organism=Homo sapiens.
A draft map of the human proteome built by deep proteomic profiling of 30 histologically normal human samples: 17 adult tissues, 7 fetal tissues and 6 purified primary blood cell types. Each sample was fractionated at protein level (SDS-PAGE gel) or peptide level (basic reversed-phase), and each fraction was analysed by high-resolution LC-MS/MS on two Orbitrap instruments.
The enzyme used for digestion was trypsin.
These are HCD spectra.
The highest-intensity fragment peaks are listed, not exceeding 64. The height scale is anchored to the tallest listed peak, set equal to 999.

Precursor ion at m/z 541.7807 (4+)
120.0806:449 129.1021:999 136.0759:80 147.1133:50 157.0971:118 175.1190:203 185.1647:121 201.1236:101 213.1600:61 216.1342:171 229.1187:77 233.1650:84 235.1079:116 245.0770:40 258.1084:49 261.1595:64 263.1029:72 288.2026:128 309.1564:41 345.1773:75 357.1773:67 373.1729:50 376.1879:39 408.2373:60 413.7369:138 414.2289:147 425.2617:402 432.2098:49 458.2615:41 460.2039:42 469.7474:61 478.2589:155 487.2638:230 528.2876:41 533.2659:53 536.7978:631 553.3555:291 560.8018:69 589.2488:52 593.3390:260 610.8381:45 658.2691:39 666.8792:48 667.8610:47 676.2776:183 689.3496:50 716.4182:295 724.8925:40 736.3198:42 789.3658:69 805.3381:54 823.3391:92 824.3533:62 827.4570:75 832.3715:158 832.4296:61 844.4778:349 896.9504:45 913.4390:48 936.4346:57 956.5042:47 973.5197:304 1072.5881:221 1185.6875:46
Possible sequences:
1) (+43.01)-ISKESEDFIVEQYKHLR | very strong
Mods: carbamylation on the N-terminus
Calculated monoisotopic mass: 2163.0960 Da
Backbone bonds with an ion: 13 of 16
Protein: DNA replication licensing factor MCM6 (MCM6, Q14566)
Residues: 586-602
Neutral mass: 2163.094 Da
Residues whose order the peaks leave open: S2-K3, S5-D7
Ions assigned: 175.12 [y1], 288.20 [y2], 425.26 [y3], 553.36 [y4], 716.42 [y5], 844.48 [y6], 973.52 [y7], 487.26 [y7^2+], 1072.59 [y8], 536.80 [y8^2+], 593.34 [y9^2+], 666.88 [y10^2+], 832.43 [y13^2+], 896.95 [y14^2+], 157.10 [b1], 832.37 [b7], 408.24 [y3-NH3], 827.46 [y6-NH3], 414.23 [y6-NH3^2+], 478.26 [y7-H2O^2+], 528.29 [y8-NH3^2+], 129.10 [a1], 216.13 [a2], 185.16 [int IV-CO], 201.12 [int VE-CO], 213.16 [int IV], 229.12 [int VE], 233.17 [int FI-CO], 235.11 [int DF-CO], 245.08 [int ED], 258.11 [int EQ], 261.16 [int FI], 263.10 [int DF], 345.18 [int SKE], 357.18 [int VEQ], 376.19 [int DFI], 432.21 [int SKES], 120.08 [imm. F], 136.08 [imm. Y]